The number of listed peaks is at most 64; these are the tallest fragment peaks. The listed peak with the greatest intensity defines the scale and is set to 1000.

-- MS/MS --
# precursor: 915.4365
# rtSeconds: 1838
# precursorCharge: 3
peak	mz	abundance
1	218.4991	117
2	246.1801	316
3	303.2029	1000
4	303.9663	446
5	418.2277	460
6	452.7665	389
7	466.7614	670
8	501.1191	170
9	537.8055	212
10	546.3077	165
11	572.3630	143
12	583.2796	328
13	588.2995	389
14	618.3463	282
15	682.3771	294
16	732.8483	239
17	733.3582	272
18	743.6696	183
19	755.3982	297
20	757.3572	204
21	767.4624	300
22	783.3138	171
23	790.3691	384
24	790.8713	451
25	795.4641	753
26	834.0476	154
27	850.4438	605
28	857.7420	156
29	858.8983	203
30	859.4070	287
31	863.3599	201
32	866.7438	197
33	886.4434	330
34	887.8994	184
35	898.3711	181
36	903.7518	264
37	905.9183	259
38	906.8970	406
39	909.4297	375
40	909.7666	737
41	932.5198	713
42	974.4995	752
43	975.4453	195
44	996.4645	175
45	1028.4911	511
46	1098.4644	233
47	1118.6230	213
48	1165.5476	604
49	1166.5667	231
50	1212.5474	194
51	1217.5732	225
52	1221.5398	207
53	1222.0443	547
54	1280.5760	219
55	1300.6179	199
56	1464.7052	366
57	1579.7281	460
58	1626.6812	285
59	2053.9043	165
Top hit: LRQFHLHWGSSDDHGSEHTVDGVK
Match probability: 99%
Calculated monoisotopic mass: 2743.2851 Da
Matched intensity: 61%
Bond coverage: 12 of 23
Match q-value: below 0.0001
From protein: Carbonic anhydrase 3 (Ca3, P16015)
Location: 90-113
Measured neutral mass: 2743.288 Da
Order taken from the database: L1-H5, G9-D12, G15-E17, T19-V20, V23-K24
Peak annotations: {"y2 +VK": 246.1801, "y3 +G": 303.2029, "y4 +D": 418.2277, "y6 +TV": 618.3463, "y7 +H": 755.3982, "y10 +GSE": 1028.4911, "y11 +H": 1165.5476, "y11(2+)": 583.2796, "y12 +D": 1280.5760, "y16": 1626.6812, "y17(2+) +W": 906.8970, "b5": 682.3771, "b6 +L": 795.4641, "b7 +H": 932.5198, "b7(2+)": 466.7614, "b12": 1464.7052, "b12(2+)": 732.8483, "b13 +D": 1579.7281, "b13(2+)": 790.3691, "b14(2+) +H": 858.8983, "b21(2+)": 1221.5398, "y17-17(2+)": 898.3711, "b21-18(2+)": 1212.5474, "a6": 767.4624, "precursor-18(3+)": 909.4297, "precursor-17(3+)": 909.7666, "b13(2+) M+1": 790.8713, "b14(2+) M+1": 859.4070, "b21(2+) M+1": 1222.0443}

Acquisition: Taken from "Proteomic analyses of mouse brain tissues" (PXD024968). Derived from Mus musculus. The protease here was trypsin. Mass spectrometer Q Exactive HF, fragmentation HCD.